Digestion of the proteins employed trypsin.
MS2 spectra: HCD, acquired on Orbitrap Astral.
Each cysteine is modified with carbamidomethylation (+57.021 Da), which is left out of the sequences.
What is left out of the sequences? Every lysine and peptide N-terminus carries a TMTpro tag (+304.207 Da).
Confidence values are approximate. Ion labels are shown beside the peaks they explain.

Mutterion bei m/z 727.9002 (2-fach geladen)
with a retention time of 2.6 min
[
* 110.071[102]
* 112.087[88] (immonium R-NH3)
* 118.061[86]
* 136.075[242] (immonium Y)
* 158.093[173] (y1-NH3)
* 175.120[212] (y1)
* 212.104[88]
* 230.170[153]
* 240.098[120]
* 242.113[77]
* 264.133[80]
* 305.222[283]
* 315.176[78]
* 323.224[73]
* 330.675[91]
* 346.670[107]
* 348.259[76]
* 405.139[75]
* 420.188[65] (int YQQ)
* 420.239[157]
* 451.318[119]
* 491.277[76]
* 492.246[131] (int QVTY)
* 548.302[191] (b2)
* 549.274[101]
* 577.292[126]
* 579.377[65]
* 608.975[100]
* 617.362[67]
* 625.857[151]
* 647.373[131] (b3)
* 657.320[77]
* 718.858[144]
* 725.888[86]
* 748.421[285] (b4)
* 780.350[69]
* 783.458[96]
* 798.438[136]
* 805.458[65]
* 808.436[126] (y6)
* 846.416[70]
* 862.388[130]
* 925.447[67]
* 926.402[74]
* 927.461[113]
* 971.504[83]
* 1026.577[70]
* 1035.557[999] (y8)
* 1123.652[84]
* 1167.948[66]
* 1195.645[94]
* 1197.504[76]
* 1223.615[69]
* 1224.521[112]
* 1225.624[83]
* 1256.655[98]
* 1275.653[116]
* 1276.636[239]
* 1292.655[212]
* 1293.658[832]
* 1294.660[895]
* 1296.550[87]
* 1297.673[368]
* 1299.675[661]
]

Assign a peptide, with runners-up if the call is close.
{"DQVTYQQLR": 0.95}

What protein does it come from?
Epiplakin (EPPK1, P58107), residues 1410 to 1418.

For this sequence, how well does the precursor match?
The m/z calculates to 727.8998, so the error is +0.6 ppm.

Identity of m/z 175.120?
That's y1 at m/z 175.120, in other words the last residue (R), charge 1+.

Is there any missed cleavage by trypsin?
No missed sites.